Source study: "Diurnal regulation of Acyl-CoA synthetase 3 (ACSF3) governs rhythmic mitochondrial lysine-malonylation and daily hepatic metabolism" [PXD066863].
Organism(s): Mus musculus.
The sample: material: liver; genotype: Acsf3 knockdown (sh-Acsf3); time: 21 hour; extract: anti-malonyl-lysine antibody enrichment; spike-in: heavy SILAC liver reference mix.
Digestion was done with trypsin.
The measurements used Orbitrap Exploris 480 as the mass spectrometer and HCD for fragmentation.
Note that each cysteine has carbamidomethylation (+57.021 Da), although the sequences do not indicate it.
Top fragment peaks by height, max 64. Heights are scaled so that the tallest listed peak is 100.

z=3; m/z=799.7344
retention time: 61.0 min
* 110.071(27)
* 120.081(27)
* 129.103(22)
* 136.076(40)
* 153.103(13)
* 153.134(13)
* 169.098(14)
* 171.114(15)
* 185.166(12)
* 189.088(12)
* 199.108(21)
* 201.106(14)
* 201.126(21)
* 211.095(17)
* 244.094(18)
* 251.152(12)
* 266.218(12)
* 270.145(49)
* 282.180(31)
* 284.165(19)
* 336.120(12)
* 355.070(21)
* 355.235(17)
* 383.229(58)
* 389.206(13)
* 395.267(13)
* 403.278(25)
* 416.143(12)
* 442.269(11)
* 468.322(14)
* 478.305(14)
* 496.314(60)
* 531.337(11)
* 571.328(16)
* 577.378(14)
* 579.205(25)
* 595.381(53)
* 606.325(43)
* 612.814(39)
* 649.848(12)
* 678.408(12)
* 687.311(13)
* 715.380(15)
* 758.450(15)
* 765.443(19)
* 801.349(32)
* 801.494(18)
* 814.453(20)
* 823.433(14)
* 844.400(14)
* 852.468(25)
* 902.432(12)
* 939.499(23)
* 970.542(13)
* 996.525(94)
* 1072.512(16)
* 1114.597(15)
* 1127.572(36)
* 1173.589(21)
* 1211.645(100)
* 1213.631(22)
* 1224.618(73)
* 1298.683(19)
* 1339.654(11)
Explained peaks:
ion	m/z
immonium H	110.071
immonium F	120.081
immonium Y	136.076
y1	153.134
PA internal	169.098
a2	171.114
b2	199.108
DQ internal	244.094
HL internal	251.152
y2	266.218
b3	270.145
PAL internal	282.180
YGD internal	336.120
a4	355.235
b4	383.229
PALI internal	395.267
y3	403.278
GDQD internal	416.143
a5	468.322
b5-H2O	478.305
b5	496.314
y4	531.337
b6-H2O	577.378
b6	595.381
y11²⁺	612.814
y5	678.408
b7	758.450
y6	765.443
y7	852.468
y8	939.499
y9	996.525
y10	1127.572
b11	1173.589
y11	1224.618
y12	1339.654
What it could be:
* TPALIVYGDQDPMGSSSFQHLK(+6) | firm
Molecular formula: C100[13C]6H163N27O34S
Calculated monoisotopic mass: 2396.1778 Da
Share of listed intensity explained: 62%
Bonds covered: 18 of 21
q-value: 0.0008
Measured neutral mass: 2396.181 Da
Residues the ladder does not order: T1-P2, G8-Q10